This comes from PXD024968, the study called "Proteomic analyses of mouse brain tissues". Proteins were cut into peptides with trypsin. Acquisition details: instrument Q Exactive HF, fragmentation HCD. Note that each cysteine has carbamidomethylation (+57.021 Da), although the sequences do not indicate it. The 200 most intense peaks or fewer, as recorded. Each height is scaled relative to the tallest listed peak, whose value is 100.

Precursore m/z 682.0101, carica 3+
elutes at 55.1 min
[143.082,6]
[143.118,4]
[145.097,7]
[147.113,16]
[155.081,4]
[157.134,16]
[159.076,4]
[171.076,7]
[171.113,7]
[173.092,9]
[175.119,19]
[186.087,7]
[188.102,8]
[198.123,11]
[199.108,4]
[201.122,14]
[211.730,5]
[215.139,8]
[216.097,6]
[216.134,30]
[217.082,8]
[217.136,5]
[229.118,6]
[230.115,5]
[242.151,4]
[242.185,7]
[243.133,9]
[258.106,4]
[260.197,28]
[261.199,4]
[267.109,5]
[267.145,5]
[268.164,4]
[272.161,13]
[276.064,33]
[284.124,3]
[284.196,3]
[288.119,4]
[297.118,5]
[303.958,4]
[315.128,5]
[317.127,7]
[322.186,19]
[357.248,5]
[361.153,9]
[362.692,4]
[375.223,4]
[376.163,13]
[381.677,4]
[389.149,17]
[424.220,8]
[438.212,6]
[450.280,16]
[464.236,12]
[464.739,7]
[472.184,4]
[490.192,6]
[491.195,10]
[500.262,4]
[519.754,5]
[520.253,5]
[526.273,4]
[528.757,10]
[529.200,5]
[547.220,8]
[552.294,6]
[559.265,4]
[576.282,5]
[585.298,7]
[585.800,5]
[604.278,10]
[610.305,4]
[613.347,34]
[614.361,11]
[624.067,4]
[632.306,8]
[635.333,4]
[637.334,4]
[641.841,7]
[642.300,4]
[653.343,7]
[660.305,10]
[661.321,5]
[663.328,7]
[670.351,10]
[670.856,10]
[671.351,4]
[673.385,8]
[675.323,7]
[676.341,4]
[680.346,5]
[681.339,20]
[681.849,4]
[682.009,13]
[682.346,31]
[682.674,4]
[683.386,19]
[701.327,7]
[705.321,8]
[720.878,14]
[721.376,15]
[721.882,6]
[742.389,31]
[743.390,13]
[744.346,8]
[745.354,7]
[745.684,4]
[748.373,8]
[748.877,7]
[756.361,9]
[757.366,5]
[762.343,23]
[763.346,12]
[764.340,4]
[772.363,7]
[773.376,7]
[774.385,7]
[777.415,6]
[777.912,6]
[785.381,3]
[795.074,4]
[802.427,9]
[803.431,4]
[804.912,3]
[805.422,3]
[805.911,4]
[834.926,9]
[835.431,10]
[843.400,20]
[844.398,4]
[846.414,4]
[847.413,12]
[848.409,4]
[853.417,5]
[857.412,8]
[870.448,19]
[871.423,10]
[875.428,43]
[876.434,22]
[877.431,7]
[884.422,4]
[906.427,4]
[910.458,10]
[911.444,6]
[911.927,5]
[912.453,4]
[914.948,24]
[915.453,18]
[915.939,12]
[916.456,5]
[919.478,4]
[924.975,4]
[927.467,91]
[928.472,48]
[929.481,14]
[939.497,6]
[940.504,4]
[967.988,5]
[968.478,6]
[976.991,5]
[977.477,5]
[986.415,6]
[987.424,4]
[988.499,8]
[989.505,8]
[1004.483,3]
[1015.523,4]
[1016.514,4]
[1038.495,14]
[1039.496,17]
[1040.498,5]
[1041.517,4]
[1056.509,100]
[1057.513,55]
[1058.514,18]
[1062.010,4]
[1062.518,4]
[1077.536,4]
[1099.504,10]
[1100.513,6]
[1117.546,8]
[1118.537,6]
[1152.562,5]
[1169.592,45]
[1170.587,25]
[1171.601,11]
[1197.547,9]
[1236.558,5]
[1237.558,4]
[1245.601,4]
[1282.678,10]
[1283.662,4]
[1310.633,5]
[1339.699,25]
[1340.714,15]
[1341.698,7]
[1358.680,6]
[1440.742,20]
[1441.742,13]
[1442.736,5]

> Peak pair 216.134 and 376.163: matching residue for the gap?
Delta = 160.029; match: cysteine (C) with carbamidomethylation (residue mass 160.031).

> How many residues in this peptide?
Length: 17 residues.

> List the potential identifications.
  SKCDITGLIEGQEYKFR	99%

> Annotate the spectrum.
143.118 = GL-CO internal, 159.076 = TG internal, 171.113 = GL internal, 175.119 = y1, 186.087 = GQ internal, 198.123 = b2-H2O, 199.108 = b2-NH3, 201.122 = DI-CO internal, 215.139 = IT internal, 216.134 = b2, 217.136 = b2 iso1, 229.118 = DI internal, 230.115 = QE-CO internal, 243.133 = IE internal, 258.106 = QE internal, 272.161 = ITG internal, 276.064 = CD internal, 284.196 = GLI internal, 297.118 = EGQ-H2O internal, 315.128 = EGQ internal, 322.186 = y2, 362.692 = y5-H2O++, 376.163 = b3, 381.677 = b7++, 389.149 = CDI internal, 438.212 = b8++, 450.280 = y3, 464.236 = y7++, 464.739 = y7++ iso1, 490.192 = CDIT internal, 491.195 = b4, 519.754 = y8-H2O++, 520.253 = y8-H2O++ iso1, 528.757 = y8++, 576.282 = a5, 585.298 = y9++, 585.800 = y9++ iso1, 604.278 = b5, 610.305 = y15+++, 613.347 = y4, 641.841 = y10++, 670.351 = y11++, 670.856 = y11++ iso1, 676.341 = parent-NH3+++, 682.009 = parent+++, 682.346 = parent+++ iso1, 705.321 = b6, 720.878 = y12++, 721.376 = y12++ iso1, 721.882 = y12++ iso2, 742.389 = y5, 743.390 = y5 iso1, 762.343 = b7, 763.346 = b7 iso1, 777.415 = y13++, 777.912 = y13++ iso1, 834.926 = y14++, 835.431 = y14++ iso1, 853.417 = y6-NH3, 857.412 = b8-H2O, 870.448 = y6, 875.428 = b8, 876.434 = b8 iso1, 877.431 = b8 iso2, 906.427 = y15-NH3++, 914.948 = y15++, 915.453 = y15++ iso1, 927.467 = y7, 928.472 = y7 iso1, 929.481 = y7 iso2, 988.499 = b9, 989.505 = b9 iso1, 1038.495 = y8-H2O, 1039.496 = y8-H2O iso1, 1040.498 = y8-H2O iso2, 1056.509 = y8, 1057.513 = y8 iso1, 1058.514 = y8 iso2, 1117.546 = b10, 1152.562 = y9-NH3, 1169.592 = y9, 1170.587 = y9 iso1, 1282.678 = y10, 1339.699 = y11, 1340.714 = y11 iso1, 1440.742 = y12, 1441.742 = y12 iso1, 1442.736 = y12 iso2